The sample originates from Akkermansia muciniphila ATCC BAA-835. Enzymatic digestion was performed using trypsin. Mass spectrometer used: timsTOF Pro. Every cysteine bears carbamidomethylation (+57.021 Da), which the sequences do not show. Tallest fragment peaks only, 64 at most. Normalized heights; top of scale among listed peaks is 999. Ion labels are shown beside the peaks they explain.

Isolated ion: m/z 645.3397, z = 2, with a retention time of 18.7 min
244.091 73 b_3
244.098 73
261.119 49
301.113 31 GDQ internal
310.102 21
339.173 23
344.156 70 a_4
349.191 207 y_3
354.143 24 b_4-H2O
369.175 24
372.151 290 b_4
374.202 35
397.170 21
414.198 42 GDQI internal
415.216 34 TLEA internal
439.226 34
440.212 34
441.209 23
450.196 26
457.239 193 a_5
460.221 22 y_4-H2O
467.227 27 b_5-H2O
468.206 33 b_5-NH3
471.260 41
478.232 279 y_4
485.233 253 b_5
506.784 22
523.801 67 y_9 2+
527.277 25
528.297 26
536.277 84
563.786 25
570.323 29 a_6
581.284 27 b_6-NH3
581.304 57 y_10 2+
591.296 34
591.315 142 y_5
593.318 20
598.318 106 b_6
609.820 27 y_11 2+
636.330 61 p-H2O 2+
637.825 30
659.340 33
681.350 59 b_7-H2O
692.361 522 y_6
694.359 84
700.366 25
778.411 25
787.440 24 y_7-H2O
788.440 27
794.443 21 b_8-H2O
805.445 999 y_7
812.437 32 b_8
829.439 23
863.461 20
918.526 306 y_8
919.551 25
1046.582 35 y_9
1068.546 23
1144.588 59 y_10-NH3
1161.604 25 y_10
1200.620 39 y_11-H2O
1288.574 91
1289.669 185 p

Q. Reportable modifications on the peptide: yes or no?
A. No modifications to list.

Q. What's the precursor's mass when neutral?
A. The m/z less the proton mass (1.00728), all multiplied by 2, is 1288.665 Da.

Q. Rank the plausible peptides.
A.
  AGDQILTLEAMK (prob. 0.99)

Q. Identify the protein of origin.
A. Biotin/lipoyl attachment domain-containing protein (Amuc_0203, B2UM98), residues 88 to 99.

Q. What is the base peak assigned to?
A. The peak at m/z 805.445 is the ion y_7, which here means the last 7 residues (LTLEAMK), charge 1+.

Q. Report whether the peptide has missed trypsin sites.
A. The peptide contains none.